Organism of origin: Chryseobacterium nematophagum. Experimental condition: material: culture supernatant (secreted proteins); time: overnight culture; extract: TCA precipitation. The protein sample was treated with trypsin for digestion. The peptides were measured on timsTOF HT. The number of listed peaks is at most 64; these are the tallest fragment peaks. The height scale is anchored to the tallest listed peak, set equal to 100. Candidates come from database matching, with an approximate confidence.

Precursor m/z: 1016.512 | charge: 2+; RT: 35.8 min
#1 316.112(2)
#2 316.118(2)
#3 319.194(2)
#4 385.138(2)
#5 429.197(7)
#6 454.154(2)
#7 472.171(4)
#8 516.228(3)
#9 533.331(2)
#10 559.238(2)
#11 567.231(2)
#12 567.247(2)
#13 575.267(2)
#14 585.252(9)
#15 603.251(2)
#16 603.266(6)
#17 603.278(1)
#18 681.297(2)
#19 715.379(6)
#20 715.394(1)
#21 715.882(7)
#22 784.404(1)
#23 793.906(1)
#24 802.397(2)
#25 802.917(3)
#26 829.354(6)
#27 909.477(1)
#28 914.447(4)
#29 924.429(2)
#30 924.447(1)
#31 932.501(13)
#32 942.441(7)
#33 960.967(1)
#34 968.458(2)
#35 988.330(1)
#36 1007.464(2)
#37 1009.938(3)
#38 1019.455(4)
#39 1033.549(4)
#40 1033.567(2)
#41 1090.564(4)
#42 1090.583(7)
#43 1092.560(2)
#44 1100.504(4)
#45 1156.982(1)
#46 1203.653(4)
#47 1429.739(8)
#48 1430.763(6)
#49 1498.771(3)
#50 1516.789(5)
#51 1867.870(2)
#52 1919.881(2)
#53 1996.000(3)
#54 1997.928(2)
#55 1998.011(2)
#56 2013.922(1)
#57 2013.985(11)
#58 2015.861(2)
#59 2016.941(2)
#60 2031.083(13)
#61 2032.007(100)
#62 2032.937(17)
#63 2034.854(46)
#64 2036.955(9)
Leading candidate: ADEISSPEIGTPNSTTLTAK [99%]
Chemical formula: C85H142N22O35
Monoisotopic mass: 2031.0008 Da
Peak assignments: {"2032.01": "parent", "932.50": "y9", "585.25": "b6-H2O", "1429.74": "y14", "942.44": "b9", "715.88": "y14++ M+1", "1090.58": "y11", "429.20": "b4", "715.38": "y14++", "603.27": "b6", "829.35": "b8", "1516.79": "y15", "914.45": "a9", "1203.65": "y12", "1100.50": "b11", "1033.55": "y10", "1498.77": "y15-H2O", "516.23": "b5", "316.11": "b3", "319.19": "y3", "924.43": "b9-H2O", "1867.87": "b19-H2O", "802.40": "y16++", "533.33": "y5", "575.27": "a6", "793.91": "y16-NH3++"}